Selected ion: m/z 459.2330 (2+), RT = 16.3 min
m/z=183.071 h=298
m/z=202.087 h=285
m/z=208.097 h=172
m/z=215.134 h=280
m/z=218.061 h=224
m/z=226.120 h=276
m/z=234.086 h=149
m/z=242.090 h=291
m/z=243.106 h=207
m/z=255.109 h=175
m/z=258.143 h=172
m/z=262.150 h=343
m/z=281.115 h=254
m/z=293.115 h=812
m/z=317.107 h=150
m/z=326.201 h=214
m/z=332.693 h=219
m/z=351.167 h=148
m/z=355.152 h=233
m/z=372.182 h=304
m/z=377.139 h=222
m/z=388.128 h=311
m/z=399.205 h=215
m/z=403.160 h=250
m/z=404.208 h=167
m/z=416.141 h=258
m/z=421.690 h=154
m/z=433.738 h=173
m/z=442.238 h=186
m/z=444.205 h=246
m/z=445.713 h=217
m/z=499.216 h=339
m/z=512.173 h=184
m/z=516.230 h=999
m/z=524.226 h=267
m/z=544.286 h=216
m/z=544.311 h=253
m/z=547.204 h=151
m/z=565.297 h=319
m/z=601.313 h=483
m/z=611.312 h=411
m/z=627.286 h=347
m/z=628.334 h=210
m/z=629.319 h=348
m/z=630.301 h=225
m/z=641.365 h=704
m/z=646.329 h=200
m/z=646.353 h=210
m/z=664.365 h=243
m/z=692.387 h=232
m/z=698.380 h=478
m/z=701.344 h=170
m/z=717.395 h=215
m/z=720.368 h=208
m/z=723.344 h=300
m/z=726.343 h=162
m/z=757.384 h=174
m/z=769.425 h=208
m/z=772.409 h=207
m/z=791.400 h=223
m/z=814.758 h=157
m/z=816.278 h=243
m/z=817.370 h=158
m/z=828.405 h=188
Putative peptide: KEEELQAA
Estimated confidence: low, 40%
Alternatives: n/a
Neutral mass: 916.451 Da
Fragment matches: 516.230 -> b4, 611.312 -> b5-H2O, 629.319 -> b5, 828.405 -> b7, 757.384 -> b6, 258.143 -> b2

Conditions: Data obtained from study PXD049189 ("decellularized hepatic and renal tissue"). Species of origin: Mus musculus. Digestion protease: trypsin. Instrument = impact II.